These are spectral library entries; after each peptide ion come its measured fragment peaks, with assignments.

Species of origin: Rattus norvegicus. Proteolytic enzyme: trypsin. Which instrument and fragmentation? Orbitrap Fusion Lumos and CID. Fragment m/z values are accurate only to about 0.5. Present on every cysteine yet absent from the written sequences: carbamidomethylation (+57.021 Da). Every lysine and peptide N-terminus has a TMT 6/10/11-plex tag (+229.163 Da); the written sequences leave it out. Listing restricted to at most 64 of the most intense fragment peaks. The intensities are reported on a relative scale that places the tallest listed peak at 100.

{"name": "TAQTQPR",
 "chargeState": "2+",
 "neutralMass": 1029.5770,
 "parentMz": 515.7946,
 "mz_array": [175.13, 230.17, 255.15, 272.13, 287.44, 303.20, 331.13, 343.79, 365.31, 371.01, 379.99, 384.14, 400.19, 402.27, 419.89, 428.70, 442.86, 447.00, 457.42, 458.87, 462.13, 462.85, 467.25, 471.65, 474.55, 476.88, 480.03, 481.12, 483.08, 483.92, 484.98, 485.68, 486.34, 489.88, 491.73, 492.67, 493.85, 494.63, 495.64, 496.38, 497.11, 497.91, 499.10, 500.96, 502.36, 506.90, 509.72, 524.79, 530.14, 533.85, 629.27, 631.36, 700.28, 715.28, 731.33, 741.41, 759.41, 801.37, 856.51, 872.47, 873.40, 874.40, 875.52, 876.50],
 "intensity_array": [2, 10, 26, 12, 2, 6, 11, 2, 3, 5, 2, 4, 3, 11, 5, 4, 3, 2, 2, 7, 5, 3, 3, 3, 5, 3, 6, 4, 10, 35, 9, 12, 7, 2, 6, 5, 56, 18, 7, 5, 5, 88, 19, 21, 4, 100, 9, 4, 10, 18, 6, 10, 26, 9, 6, 12, 65, 14, 6, 36, 24, 33, 10, 12],
 "annotation": ["y1", "", "y2-NH3", "y2", "", "a1", "b1", "", "", "", "", "b2-H2O", "y3", "b2", "", "", "", "", "", "", "", "", "", "", "", "", "", "", "", "", "", "", "", "", "", "", "", "", "", "", "", "", "", "", "a3", "p-H2O++", "", "", "b3", "", "y5", "b4", "y6", "", "", "b5-H2O", "b5", "", "b6", "", "", "", "", ""]}
Probability correct: 0.99

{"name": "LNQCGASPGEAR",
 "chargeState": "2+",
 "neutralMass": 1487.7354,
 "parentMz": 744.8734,
 "mz_array": [230.19, 246.17, 343.23, 355.33, 457.29, 474.48, 512.27, 529.28, 557.37, 572.63, 585.29, 616.26, 630.81, 654.20, 666.73, 669.09, 687.44, 690.69, 691.45, 699.36, 703.30, 705.76, 709.11, 712.79, 715.09, 717.41, 718.01, 718.68, 721.12, 722.02, 723.02, 723.89, 726.65, 727.51, 728.97, 729.95, 731.07, 732.62, 735.73, 736.39, 788.20, 802.61, 831.60, 845.48, 861.28, 873.49, 904.44, 932.46, 942.36, 960.53, 1015.47, 1032.50, 1112.56, 1146.56, 1215.60, 1243.60, 1259.70, 1314.68, 1315.84, 1330.76, 1331.73, 1332.69, 1333.78, 1334.72],
 "intensity_array": [21, 24, 15, 11, 20, 9, 19, 37, 8, 9, 27, 20, 9, 8, 19, 8, 29, 34, 23, 8, 9, 14, 11, 41, 11, 25, 32, 15, 16, 12, 26, 21, 21, 16, 30, 33, 8, 11, 71, 97, 24, 12, 10, 9, 20, 46, 22, 12, 11, 95, 8, 24, 8, 61, 10, 100, 19, 24, 8, 29, 38, 66, 19, 24],
 "annotation": ["", "y2", "b1", "", "b2", "", "y5-NH3", "y5", "a3", "", "b3", "y6", "", "", "", "", "y7", "", "", "", "", "", "", "", "", "a4", "", "", "", "", "", "", "", "", "", "", "", "", "p-H2O++", "", "", "", "", "a6", "", "b6", "y9", "", "", "b7", "y10-NH3", "y10", "", "y11", "a10", "b10", "", "b11", "b11 13C", "", "", "", "", ""]}
Probability correct: 0.99

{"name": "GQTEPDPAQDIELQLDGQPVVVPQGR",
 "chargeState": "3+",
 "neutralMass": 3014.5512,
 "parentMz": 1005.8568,
 "mz_array": [395.27, 457.29, 458.23, 542.35, 556.30, 557.33, 645.38, 646.35, 655.37, 656.37, 756.48, 812.70, 851.53, 852.52, 853.43, 857.48, 858.44, 876.73, 924.20, 933.40, 934.11, 936.55, 973.65, 979.57, 981.69, 985.31, 990.78, 1019.44, 1036.63, 1037.66, 1074.65, 1083.48, 1084.20, 1151.59, 1152.66, 1153.55, 1154.66, 1172.60, 1181.46, 1182.16, 1222.07, 1222.88, 1231.10, 1231.76, 1271.71, 1272.38, 1280.62, 1281.25, 1282.27, 1290.02, 1381.75, 1382.74, 1510.81, 1511.83, 1512.81, 1520.79, 1521.81, 1623.92, 1624.91, 1625.83, 1751.88, 1752.94, 1753.95, 1866.03],
 "intensity_array": [9, 85, 26, 6, 78, 29, 19, 7, 15, 5, 6, 8, 46, 30, 6, 8, 5, 4, 4, 38, 7, 5, 7, 6, 5, 4, 6, 8, 5, 5, 25, 65, 27, 6, 4, 7, 4, 9, 19, 9, 13, 7, 80, 43, 13, 10, 100, 76, 6, 5, 10, 9, 9, 12, 4, 5, 5, 11, 23, 6, 6, 12, 4, 5],
 "annotation": ["", "y4", "y4 13C", "", "y5", "y5 13C", "b4", "b4 13C", "y6", "y6 13C", "", "b13++", "y8", "y8 13C", "", "b6", "b6 13C", "b14++", "b15-H2O++", "b15++", "", "b7-H2O", "", "y9", "b16-H2O++", "", "b16++", "", "y10", "", "", "b18++", "", "y11", "y11 13C", "b9", "b9 13C", "", "b20++", "", "b21-H2O++ or b21-NH3++", "", "b21++", "", "", "", "b22++", "", "", "", "b11", "b11 13C", "b12", "", "", "", "", "b13", "", "", "b14", "", "", ""]}
Probability correct: 0.99

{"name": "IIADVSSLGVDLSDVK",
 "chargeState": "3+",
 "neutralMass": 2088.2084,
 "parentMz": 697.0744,
 "mz_array": [375.54, 376.32, 377.26, 431.19, 475.37, 476.38, 489.34, 505.90, 514.87, 543.45, 582.09, 582.91, 584.43, 587.24, 590.39, 591.36, 593.06, 597.41, 616.80, 638.61, 639.46, 640.66, 641.47, 648.09, 650.43, 659.45, 662.11, 669.41, 672.30, 677.43, 678.36, 679.37, 683.46, 685.36, 686.29, 688.42, 707.16, 741.50, 750.66, 751.63, 754.91, 790.52, 800.98, 803.97, 808.00, 808.70, 810.28, 812.34, 828.53, 848.40, 849.03, 857.46, 858.08, 867.03, 886.57, 887.54, 905.49, 906.56, 915.59, 1028.68, 1029.65, 1085.71, 1184.78, 1185.81],
 "intensity_array": [4, 84, 13, 5, 35, 6, 8, 16, 5, 37, 8, 10, 5, 9, 36, 7, 45, 5, 6, 13, 13, 7, 5, 4, 8, 7, 6, 7, 5, 33, 14, 8, 4, 7, 5, 13, 34, 24, 67, 5, 5, 6, 6, 9, 11, 13, 7, 5, 8, 8, 5, 74, 100, 5, 5, 5, 13, 5, 7, 14, 6, 5, 10, 5],
 "annotation": ["", "y1", "y1 13C", "", "y2", "y2 13C", "", "b8-H2O++", "b8++", "b9++", "", "", "", "", "y3", "y3 13C", "b10++", "", "", "", "", "", "", "", "b11++", "y4-H2O", "", "", "", "y4", "y4 13C", "", "", "", "", "", "b12++", "b5", "b13++", "", "", "y5", "", "", "b14++", "", "", "", "b6", "", "", "b15++", "", "", "", "", "y6", "y6 13C", "b7", "b8", "b8 13C", "b9", "b10", "b10 13C"]}
Probability correct: 0.99